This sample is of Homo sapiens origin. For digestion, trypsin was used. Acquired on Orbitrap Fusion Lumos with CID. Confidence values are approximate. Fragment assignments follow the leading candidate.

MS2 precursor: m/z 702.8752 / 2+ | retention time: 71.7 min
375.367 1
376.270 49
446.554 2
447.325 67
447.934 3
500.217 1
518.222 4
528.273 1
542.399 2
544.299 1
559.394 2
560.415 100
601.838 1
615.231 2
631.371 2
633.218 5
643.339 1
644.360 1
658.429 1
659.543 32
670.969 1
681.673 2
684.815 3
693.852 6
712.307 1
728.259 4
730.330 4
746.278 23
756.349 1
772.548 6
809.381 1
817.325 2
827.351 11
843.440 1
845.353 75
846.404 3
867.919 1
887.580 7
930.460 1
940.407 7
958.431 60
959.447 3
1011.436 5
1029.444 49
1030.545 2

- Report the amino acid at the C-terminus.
  Lysine, K.

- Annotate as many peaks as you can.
  y1 (376.270) | y2 (447.325) | y3 (560.415) | y5 (772.548) | y6 (887.580) | y9++ (601.838) | b6 (633.218) | b7 (746.278) | b8 (845.353) | b9 (958.431) | b10 (1029.444) | b7-H2O (728.259) | b8-H2O (827.351) | b9-H2O (940.407) | b10-H2O (1011.436) | precursor-H2O++ (693.852) | b9 isotope (959.447)

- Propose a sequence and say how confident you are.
  DSDEADLVLAK[TMT6plex]
Match confidence: almost certain, 98%